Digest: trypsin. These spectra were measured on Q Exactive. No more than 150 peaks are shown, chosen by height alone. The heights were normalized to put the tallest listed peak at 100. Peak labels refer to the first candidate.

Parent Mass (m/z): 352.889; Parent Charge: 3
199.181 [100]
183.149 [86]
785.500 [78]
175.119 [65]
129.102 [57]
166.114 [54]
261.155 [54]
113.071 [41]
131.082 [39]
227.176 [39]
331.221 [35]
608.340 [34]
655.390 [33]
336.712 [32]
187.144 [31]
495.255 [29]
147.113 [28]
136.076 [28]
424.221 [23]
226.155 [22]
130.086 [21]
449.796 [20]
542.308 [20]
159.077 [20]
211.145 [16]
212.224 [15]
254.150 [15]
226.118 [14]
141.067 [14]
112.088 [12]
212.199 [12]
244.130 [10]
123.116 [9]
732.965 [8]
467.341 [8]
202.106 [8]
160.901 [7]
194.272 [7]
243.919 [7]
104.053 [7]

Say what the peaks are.
y1 +R (175.119); y2 +R (331.221); y2 2+ (166.114); y5 2+ +ILD (336.712); y6 +I (785.500); y7 2+ +I (449.796); b2 +GT (159.077); y4-NH3 (542.308); y5-NH3 (655.390); b2-H2O (141.067); b3-H2O (254.150); a2 (131.082); imm. R-NH3 (112.088)

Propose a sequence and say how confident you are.
GTIIILDRR
P(correct): 0.99

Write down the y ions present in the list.
y1, y2, y5, y6 and y7.